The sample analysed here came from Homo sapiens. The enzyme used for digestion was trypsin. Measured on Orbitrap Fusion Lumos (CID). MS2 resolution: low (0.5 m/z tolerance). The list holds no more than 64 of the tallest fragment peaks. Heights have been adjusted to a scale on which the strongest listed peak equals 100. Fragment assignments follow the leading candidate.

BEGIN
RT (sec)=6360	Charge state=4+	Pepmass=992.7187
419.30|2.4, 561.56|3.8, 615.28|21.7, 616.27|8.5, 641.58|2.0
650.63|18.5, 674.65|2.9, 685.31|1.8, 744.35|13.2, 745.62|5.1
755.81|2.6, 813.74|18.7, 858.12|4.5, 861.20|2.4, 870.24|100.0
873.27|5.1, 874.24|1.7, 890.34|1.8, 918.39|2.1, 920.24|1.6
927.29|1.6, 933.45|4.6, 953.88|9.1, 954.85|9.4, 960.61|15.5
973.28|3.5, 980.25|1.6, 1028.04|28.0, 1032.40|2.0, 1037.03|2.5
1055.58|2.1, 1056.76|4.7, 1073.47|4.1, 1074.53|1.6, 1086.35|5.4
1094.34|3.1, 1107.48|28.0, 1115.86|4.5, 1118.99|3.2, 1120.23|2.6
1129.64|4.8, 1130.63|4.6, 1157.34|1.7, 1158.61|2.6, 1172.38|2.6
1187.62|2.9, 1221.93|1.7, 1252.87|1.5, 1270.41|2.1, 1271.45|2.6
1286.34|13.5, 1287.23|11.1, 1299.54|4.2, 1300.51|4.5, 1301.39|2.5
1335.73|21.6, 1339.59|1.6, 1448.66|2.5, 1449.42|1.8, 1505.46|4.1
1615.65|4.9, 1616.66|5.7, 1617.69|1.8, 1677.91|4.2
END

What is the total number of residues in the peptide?
29 residues long.

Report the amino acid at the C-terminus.
It is arginine (R).

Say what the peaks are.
{"419.30": "y3+", "561.56": "b5++", "615.28": "y5+", "616.27": "y5+ 13C", "650.63": "y11++", "674.65": "b7++", "744.35": "y6+", "755.81": "b8++", "813.74": "b9++", "870.24": "b10++", "873.27": "y7+", "874.24": "y7+ 13C", "918.39": "b11++", "953.88": "b12++", "960.61": "y8+", "1028.04": "b13++", "1055.58": "y9-H2O+", "1073.47": "y9+", "1074.53": "y9+ 13C", "1129.64": "b15++", "1286.34": "b18-H3PO4++", "1299.54": "y11+"}

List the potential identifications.
[+229.1629]-LK[+229.1629]YEEPEYDIPAFGFDS[+79.9663]EPELSEEPVEDR
Estimated probability: 99%

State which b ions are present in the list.
b5, b7, b8, b9, b10, b11, b12, b13 and b15.

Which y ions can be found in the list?
y3, y5, y6, y7, y8, y9 and y11.

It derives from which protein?
SH3 and PX domain-containing protein 2A (SH3PXD2A, Q5TCZ1), residues 551 to 579.